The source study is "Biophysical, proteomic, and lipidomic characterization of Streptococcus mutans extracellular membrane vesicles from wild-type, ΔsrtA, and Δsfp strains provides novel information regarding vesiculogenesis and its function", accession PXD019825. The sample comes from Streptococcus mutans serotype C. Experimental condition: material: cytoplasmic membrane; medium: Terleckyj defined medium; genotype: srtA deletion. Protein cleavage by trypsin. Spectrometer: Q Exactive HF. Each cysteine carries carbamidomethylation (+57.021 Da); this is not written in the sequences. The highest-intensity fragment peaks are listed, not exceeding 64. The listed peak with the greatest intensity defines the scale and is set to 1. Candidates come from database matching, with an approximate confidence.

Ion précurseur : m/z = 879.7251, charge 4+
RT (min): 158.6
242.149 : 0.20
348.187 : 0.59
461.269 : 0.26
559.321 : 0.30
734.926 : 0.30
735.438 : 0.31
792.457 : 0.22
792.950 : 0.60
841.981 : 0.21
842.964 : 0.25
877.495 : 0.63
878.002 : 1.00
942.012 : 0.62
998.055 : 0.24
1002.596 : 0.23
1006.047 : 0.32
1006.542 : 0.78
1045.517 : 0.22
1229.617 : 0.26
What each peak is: 242.15 b_3, 348.19 y_4, 461.27 y_5, 559.32 b_6, 734.93 y_14^2+, 841.98 y_16^2+, 877.50 y_17^2+, 878.00 y_17^2+ M+1, 942.01 y_18^2+, 1002.60 y_10, 1006.05 y_19^2+, 1045.52 b_10
Top candidate: AVAGFLLEN(+0.98)EIAYIQEAVDNPVRPFIAILGGSK
Confidence: 35%